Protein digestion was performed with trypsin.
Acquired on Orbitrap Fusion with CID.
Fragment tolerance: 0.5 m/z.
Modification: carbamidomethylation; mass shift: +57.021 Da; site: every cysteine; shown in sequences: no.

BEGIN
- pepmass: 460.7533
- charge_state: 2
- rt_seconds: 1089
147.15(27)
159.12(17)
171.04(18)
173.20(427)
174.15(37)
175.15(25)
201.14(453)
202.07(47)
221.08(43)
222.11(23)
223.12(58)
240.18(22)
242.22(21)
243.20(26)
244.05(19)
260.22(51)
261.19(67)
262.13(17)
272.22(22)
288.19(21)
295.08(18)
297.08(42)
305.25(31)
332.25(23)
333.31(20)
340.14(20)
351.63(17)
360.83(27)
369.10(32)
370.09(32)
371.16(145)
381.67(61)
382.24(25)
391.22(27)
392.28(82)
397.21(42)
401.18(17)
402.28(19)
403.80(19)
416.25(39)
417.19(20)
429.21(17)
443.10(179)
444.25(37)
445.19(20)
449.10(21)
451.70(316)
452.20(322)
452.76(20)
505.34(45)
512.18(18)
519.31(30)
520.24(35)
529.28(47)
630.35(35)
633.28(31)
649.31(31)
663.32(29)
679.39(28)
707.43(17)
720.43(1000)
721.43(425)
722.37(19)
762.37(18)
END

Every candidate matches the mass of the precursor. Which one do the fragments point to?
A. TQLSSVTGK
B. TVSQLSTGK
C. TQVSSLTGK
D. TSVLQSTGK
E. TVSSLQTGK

Option B, TVSQLSTGK.

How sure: 99%
Ions assigned:
147.15 y1
173.20 a2
201.14 b2
260.22 a3
305.25 y3
392.28 y4
416.25 b4
452.20 p-H2O++
505.34 y5
529.28 b5
720.43 y7
721.43 y7 isotope